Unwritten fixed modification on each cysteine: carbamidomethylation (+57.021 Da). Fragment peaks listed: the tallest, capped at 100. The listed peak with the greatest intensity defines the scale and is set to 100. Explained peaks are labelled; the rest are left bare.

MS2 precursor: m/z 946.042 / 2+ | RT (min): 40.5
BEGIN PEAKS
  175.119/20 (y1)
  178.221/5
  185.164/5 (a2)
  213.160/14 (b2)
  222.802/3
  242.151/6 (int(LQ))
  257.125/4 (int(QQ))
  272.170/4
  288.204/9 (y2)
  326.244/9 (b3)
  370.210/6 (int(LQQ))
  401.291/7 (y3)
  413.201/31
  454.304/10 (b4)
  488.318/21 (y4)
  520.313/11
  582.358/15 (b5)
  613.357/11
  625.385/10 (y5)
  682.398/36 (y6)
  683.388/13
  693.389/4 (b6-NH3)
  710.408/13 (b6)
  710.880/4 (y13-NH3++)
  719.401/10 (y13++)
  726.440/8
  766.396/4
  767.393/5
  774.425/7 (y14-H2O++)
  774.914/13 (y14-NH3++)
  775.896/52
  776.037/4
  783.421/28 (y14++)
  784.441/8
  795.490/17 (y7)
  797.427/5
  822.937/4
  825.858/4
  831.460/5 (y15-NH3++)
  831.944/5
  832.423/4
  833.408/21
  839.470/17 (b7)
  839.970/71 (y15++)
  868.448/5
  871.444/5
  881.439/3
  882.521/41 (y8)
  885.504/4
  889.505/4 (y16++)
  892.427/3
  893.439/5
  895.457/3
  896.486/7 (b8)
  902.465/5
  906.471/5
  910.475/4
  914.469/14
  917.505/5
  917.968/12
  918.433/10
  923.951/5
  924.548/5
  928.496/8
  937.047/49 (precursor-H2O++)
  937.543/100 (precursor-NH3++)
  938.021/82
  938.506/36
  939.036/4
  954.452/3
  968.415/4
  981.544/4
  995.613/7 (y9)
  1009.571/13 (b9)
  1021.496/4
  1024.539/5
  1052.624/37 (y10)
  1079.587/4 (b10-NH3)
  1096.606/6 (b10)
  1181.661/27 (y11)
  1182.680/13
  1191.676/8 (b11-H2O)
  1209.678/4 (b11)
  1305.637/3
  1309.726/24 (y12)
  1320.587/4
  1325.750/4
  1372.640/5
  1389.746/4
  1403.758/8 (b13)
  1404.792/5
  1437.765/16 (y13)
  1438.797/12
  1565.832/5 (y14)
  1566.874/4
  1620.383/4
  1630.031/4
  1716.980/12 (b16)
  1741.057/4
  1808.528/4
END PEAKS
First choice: LVLQQQEGLSLGHSILR (99%)
Molecular formula: C83H143N25O25
Theoretical neutral mass: 1890.0687 Da
Share of listed intensity explained: 59%
Cleavages seen: 16 of 16
Observed mass: 1890.069 Da
Residues the ladder does not order: none

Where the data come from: The sample: run type: standard. Fragmentation used: HCD. These are synthetic peptides, not a digest.